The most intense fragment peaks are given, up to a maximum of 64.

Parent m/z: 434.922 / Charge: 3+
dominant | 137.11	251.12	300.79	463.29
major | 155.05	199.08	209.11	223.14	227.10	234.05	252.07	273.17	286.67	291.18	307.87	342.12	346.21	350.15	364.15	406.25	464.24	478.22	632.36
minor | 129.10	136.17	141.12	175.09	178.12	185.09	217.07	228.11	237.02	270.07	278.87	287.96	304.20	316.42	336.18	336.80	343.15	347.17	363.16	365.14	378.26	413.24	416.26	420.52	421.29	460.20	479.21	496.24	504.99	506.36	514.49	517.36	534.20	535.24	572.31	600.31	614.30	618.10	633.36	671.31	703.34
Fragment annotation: 155.05 y1, 291.18 y2, 406.25 y3, 535.24 y4, 632.36 y5, 703.34 y6, 251.12 b2, 364.15 b3, 463.29 b4, 600.31 b5, 300.79 b5²⁺, 671.31 b6, 137.11 y1-H2O, 273.17 y2-H2O, 614.30 y5-H2O, 346.21 b3-H2O, 223.14 a2, 336.18 a3 or b6²⁺, 365.14 b3 isotope, 464.24 b4 isotope, 633.36 y5 isotope
Best candidate: HLLVHAPEDK[Label:13C(6)15N(2)]K[Label:13C(6)15N(2)] (near certain)
Intensity explained: 60% | Source protein: ATP-citrate synthase (ACLY, P53396) | Species: Homo sapiens | Observed mass: 1301.744 Da | Residues the ladder does not order: H1-L2

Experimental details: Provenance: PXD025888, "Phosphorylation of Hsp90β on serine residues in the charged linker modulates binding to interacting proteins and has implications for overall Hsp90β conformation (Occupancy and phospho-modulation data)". The biological source of the sample is Homo sapiens. Acquired on Orbitrap Fusion. The fragment scans are low resolution (about ±0.5 m/z).